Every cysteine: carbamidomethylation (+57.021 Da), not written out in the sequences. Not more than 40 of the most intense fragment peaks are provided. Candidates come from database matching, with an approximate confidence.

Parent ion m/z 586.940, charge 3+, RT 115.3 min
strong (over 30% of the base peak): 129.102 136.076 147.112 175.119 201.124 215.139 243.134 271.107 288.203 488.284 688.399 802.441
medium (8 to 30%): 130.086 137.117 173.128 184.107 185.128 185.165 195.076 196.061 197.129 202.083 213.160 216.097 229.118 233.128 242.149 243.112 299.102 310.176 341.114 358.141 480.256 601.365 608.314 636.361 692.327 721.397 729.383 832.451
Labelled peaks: 175.119 y1, 288.203 y2, 488.284 y4, 601.365 y5, 688.399 y6, 802.441 y7, 692.327 y12^2+, 195.076 b2-NH3, 358.141 b3-NH3, 184.107 a2, 136.076 immonium Y
Plausible peptides: {"NPYEEADHNSLAEIR with an M+1 precursor": 0.85, "another sequence or form": 0.15}
Chemical formula: C74H112N22O28; Calculated mass: 1756.8016 Da; Intensity explained: 38%; Backbone bonds with an ion: 7 of 14; Protein match: Alpha-1,6-mannosylglycoprotein 6-beta-N-acetylglucosaminyltransferase A (MGAT5, Q09328); Neutral mass: 1757.798 Da (M+1 peak)

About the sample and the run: Biological source: Homo sapiens. Sample conditions: material: eutopic endometrial stromal cells; clinical group: control (no endometriosis); method: SILAC spike-in standard, Q Exactive LC-MS/MS. Protease for the digest: trypsin. MS/MS fragmentation: HCD.